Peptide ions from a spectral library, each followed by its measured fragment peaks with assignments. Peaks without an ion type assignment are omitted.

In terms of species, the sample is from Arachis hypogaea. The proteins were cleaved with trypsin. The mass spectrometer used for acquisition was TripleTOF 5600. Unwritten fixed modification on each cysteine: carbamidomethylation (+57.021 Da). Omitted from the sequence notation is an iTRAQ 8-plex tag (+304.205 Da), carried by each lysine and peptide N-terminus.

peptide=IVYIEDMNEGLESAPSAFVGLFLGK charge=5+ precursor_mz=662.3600
136.076   43.8 = imm. Y
167.082   19.7 = internal PS-H2O
185.094   9.5 = internal PS
243.138   10.1 = internal IE
244.094   10.9 = internal NE
256.131   22.6 = internal SAP
277.157   8.7 = internal YI
390.306   15.4 = a1+
418.303   72.1 = b1+
451.324   18.6 = y1+
508.331   99.8 = y2+
517.362   100.0 = b2+
559.291   15.6 = internal PSAFVG
621.428   24.9 = y3+
652.452   10.2 = a3+
680.429   84.4 = b3+
768.506   17.8 = y4+
793.523   22.7 = b4+
922.564   15.9 = b5+
938.613   13.7 = y6+
1037.584   26.2 = b6+
1037.679   10.3 = y7+
1468.717   8.8 = b10+
Confidence in the match: secure

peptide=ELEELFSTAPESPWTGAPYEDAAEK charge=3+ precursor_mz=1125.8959
136.076   16.9 = imm. Y
159.091   21.8 = imm. W
227.101   23.4 = internal PE
233.128   26.0 = internal PY-CO
261.124   18.4 = internal PY
385.184   16.2 = internal PWT
434.248   52.7 = b1+
451.311   42.9 = y1+
505.189   16.8 = internal PYED
547.339   42.4 = b2+
580.358   19.1 = y2+
651.386   16.9 = y3+
676.379   30.2 = b3+
722.428   42.2 = y4+
805.420   100.0 = b4+
918.501   93.2 = b5+
966.501   15.6 = y6+
1065.567   30.2 = b6+
1134.581   16.5 = b7-H2O+
1152.614   14.8 = b7+
1226.606   65.0 = y8+
1235.633   21.1 = b8-H2O+
1253.650   17.5 = b8+
1306.659   41.5 = b9-H2O+
1324.688   30.9 = b9+
1354.675   20.5 = y10+
Confidence in the match: secure

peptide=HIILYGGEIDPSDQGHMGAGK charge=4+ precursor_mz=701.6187
110.070   18.3 = imm. H
136.074   16.0 = imm. Y
244.092   8.6 = internal DQ
278.113   6.1 = internal YGG
300.120   4.3 = internal DPS
391.261   16.9 = b4++
414.274   12.0 = a1+
428.178   4.3 = internal PSDQ
442.266   100.0 = b1+
451.318   8.4 = y1+
527.361   8.6 = a2+
555.353   34.9 = b2+
622.256   11.4 = internal PSDQGH
636.394   22.1 = y4+
640.440   11.1 = a3+
646.321   5.0 = y10++
668.438   31.7 = b3+
694.846   23.5 = y11++
767.453   12.0 = y5+
781.530   12.6 = b4+
930.453   5.4 = y16++
944.581   6.4 = b5+
1388.713   4.6 = y11+
1616.797   6.5 = y13+
Confidence in the match: secure

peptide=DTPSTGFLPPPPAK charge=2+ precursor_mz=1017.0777
305.212   25.4 = whole tag
420.232   42.5 = b1+
451.316   32.1 = y1+
503.283   19.2 = b2-H2O+
521.294   45.1 = b2+
619.414   13.6 = y3+
716.465   54.4 = y4+
863.441   23.3 = b6+
910.576   100.0 = y6+
1010.497   45.3 = b7+
1123.585   88.0 = b8+
1220.647   20.2 = b9+
Confidence in the match: secure